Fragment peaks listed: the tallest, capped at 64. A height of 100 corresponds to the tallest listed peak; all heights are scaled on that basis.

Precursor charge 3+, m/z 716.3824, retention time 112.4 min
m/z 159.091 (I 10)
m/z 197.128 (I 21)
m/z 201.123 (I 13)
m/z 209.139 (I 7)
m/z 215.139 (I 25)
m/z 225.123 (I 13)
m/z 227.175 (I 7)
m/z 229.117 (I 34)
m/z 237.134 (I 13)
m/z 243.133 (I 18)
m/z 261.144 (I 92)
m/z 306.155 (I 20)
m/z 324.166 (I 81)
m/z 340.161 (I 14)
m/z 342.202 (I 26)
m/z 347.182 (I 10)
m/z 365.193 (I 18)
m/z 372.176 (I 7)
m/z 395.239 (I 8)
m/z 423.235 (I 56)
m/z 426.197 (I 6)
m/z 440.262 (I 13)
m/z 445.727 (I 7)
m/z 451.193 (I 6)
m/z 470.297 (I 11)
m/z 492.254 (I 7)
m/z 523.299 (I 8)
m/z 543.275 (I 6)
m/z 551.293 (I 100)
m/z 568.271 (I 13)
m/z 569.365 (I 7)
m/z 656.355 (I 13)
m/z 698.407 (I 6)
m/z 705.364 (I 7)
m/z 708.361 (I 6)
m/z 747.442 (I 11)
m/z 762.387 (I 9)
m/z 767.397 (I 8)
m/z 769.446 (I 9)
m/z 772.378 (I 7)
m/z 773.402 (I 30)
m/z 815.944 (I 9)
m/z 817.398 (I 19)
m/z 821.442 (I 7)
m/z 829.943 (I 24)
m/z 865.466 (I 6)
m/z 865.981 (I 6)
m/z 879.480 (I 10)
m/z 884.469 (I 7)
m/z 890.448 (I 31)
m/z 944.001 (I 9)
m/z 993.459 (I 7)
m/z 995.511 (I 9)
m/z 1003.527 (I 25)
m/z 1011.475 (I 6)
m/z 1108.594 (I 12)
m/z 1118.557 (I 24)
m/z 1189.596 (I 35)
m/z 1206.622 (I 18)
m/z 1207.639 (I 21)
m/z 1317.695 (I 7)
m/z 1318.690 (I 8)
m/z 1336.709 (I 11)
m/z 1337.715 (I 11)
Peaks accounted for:
261.14,y2 +LE
324.17,b3 +SVH
423.24,b4 +V
551.29,b5 +Q
705.36,b7 +PG
762.39,b8 +G
890.45,b9 +Q
445.73,b9²⁺
1003.53,b10 +I
1118.56,b11 +D
1189.60,b12 +A
1317.70,b13 +K
773.40,b15²⁺ +DL
829.94,b16²⁺ +L
879.48,b17²⁺ +V
944.00,b18²⁺ +E
243.13,y2-H2O
372.18,y3-H2O
306.16,b3-H2O
395.24,a4
523.30,a5
201.12,int(ID-CO)
209.14,int(VH-CO)
227.18,int(LL)
229.12,int(ID)
237.13,int(VH)
340.16,int(QPGG)
342.20,int(DLL)
365.19,int(HVQ)
470.30,int(KDLL)
568.27,int(PGGQID)
1318.69,b13 M+1
Peptide call: SVHVQPGGQIDAKDLLVELE
Confidence: near certain
Modifications: none; Precursor error: -0.8 ppm; Explained intensity: 70%; Cleavages seen: 14 of 19; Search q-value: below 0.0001; Taxon: Ruegeria pomeroyi; Stretches of unproven order: S1-H3, P6-G7, D14-L15, L19-E20

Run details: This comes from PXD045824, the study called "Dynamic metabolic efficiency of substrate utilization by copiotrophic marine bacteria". Organisms in this study: Alteromonas macleodii and Ruegeria pomeroyi DSS-3. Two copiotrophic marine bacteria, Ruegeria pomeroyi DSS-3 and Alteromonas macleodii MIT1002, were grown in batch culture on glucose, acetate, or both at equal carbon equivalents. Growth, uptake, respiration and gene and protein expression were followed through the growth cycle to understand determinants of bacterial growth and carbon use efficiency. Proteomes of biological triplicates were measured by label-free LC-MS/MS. Experimental condition: strain: DSS-3; material: cells; medium: acetate. The proteins were cleaved with trypsin. Instrument | Orbitrap Fusion.